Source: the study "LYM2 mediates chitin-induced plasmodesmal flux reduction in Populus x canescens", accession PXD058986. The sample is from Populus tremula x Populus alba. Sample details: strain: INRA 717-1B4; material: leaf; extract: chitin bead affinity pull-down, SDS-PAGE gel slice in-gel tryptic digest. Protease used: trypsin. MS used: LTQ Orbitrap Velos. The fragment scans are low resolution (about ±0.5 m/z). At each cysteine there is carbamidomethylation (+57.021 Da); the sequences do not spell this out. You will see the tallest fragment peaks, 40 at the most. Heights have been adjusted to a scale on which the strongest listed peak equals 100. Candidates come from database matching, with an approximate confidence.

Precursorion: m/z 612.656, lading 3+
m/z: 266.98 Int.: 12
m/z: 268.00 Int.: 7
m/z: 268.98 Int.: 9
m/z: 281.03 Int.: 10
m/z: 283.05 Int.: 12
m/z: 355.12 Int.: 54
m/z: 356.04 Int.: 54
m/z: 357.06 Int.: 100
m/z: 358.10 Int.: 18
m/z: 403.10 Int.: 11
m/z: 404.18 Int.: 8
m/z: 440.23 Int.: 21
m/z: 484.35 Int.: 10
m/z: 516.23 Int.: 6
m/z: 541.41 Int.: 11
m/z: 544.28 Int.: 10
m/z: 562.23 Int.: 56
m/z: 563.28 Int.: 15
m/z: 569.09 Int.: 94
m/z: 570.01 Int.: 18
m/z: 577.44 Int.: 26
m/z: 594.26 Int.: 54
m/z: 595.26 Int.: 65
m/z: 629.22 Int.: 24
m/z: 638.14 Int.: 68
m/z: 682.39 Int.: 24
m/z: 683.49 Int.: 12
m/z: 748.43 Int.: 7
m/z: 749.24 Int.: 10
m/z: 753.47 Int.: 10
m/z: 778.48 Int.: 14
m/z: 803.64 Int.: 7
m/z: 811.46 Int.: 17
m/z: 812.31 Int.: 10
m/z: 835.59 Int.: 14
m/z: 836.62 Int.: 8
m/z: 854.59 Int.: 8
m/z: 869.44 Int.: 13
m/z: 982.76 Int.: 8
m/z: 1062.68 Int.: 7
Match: FDEGLPPILTALEVQGH
Estimated probability: 0.90
Modified residues: none; Calculated mass: 1834.9465 Da; Explained intensity: 40%; Cleavages seen: 7 of 16; Termini: one end was not made by the enzyme; Residues whose order the peaks leave open: F1-L5, P6-I8, L12-E13, Q15-H17
Peaks accounted for:
| m/z | ion |
|---|---|
| 440.23 | y4 |
| 484.35 | y9(2+) |
| 544.28 | b5-H2O |
| 562.23 | b5 |
| 563.28 | b5 M+1 |
| 569.09 | b11-H2O(2+) or y5 |
| 638.14 | y12(2+) |
| 682.39 | y6 |
| 683.49 | y6 M+1 |
| 748.43 | b14(2+) |
| 753.47 | y7 |
| 778.48 | y15-H2O(2+) |
| 803.64 | b15-H2O(2+) |
| 854.59 | y8 |
| 869.44 | b8 |
| 1062.68 | y10-H2O |